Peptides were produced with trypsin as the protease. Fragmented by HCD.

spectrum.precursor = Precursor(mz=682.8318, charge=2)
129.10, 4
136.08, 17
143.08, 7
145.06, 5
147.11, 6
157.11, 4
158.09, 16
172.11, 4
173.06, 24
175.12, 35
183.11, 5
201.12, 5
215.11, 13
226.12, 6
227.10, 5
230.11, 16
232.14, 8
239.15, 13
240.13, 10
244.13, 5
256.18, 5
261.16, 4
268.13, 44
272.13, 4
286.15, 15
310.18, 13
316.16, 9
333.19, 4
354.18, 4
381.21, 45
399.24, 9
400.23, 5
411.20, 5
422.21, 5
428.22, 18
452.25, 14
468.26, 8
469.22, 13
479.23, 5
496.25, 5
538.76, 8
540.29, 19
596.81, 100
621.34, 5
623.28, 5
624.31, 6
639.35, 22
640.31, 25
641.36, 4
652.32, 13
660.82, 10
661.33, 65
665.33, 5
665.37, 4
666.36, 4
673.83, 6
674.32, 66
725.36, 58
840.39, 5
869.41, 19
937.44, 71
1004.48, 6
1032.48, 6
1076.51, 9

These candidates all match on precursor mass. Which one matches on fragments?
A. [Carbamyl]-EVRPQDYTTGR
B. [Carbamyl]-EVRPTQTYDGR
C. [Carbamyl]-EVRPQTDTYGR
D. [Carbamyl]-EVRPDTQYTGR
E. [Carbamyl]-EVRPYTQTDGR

It's D: [Carbamyl]-EVRPDTQYTGR.

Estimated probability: 99%
Fragment matches: 175.12 [y1]; 232.14 [y2]; 333.19 [y3]; 496.25 [y4]; 624.31 [y5]; 725.36 [y6]; 840.39 [y7]; 937.44 [y8]; 469.22 [y8²⁺]; 596.81 [y10²⁺]; 173.06 [b1]; 272.13 [b2]; 428.22 [b3]; 640.31 [b5]; 869.41 [b7]; 1032.48 [b8]; 157.11 [y1-H2O]; 158.09 [y1-NH3]; 215.11 [y2-NH3]; 316.16 [y3-NH3]; 479.23 [y4-NH3]; 354.18 [y6-H2O²⁺]; 1076.51 [y9-NH3]; 538.76 [y9-NH3²⁺]; 411.20 [b3-NH3]; 623.28 [b5-NH3]; 145.06 [a1]; 244.13 [a2]; 400.23 [a3]; 1004.48 [a8]; 673.83 [precursor-H2O²⁺]; 674.32 [precursor-NH3²⁺]; 230.11 [int. TQ]; 256.18 [int. VR]; 468.26 [int. VRPD]; 136.08 [Y immonium]